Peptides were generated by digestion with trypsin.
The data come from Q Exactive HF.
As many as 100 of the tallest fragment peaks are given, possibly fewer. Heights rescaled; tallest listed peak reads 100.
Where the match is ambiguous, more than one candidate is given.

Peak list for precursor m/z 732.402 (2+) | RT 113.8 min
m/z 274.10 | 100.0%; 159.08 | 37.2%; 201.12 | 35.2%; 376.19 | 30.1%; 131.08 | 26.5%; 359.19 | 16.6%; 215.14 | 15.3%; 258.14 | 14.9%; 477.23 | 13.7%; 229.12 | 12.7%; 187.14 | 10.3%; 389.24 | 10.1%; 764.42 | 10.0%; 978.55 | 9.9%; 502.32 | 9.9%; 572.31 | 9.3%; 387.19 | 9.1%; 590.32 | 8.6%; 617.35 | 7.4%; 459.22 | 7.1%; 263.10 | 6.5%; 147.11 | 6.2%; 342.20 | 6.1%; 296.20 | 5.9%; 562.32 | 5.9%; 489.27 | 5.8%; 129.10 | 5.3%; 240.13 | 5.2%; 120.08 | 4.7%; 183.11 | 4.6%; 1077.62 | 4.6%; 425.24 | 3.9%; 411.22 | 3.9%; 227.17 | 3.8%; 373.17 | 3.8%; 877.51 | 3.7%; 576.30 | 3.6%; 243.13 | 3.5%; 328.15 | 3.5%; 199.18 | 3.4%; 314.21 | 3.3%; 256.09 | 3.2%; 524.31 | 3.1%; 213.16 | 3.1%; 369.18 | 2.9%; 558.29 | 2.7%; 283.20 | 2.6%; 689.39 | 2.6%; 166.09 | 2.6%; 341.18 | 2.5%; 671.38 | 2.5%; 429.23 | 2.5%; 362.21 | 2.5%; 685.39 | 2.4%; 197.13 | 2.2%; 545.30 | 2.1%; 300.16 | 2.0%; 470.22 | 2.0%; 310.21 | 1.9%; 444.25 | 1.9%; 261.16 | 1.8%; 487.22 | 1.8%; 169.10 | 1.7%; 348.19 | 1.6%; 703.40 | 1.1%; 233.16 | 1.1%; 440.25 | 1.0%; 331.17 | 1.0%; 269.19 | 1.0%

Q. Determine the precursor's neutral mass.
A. Neutral mass = 2 × (m/z − 1.00728) = 1462.789 Da.

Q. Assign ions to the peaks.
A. 147.11 -> y1+ +K, 389.24 -> y3+ +IE, 502.32 -> y4+ +L, 617.35 -> y5+ +D, 764.42 -> y6+ +F, 877.51 -> y7+ +L, 978.55 -> y8+ +T, 1077.62 -> y9+ +V, 159.08 -> b2+ +SA, 274.10 -> b3+ +D, 387.19 -> b4+ +I, 129.10 -> y1-H2O+, 258.14 -> y2-H2O+, 256.09 -> b3-H2O+, 369.18 -> b4-H2O+, 131.08 -> a2+, 359.19 -> a4+, 183.11 -> int. VT-H2O, 187.14 -> int. TL-CO, 197.13 -> int. TL-H2O, 199.18 -> int. LI-CO, 201.12 -> int. VT, 213.16 -> int. IV, 215.14 -> int. TL, 227.17 -> int. LI, 229.12 -> int. DI, 233.16 -> int. LF-CO, 243.13 -> int. IE, 261.16 -> int. LF, 263.10 -> int. FD, 296.20 -> int. IVT-H2O, 300.16 -> int. ADI, 314.21 -> int. IVT, 342.20 -> int. DLI, 362.21 -> int. TLF, 376.19 -> int. LFD, 429.23 -> int. DIVT, 477.23 -> int. TLFD, 489.27 -> int. LFDL, 120.08 -> immonium F

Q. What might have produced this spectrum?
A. SADIVTLFDLIEK (confidence 99%)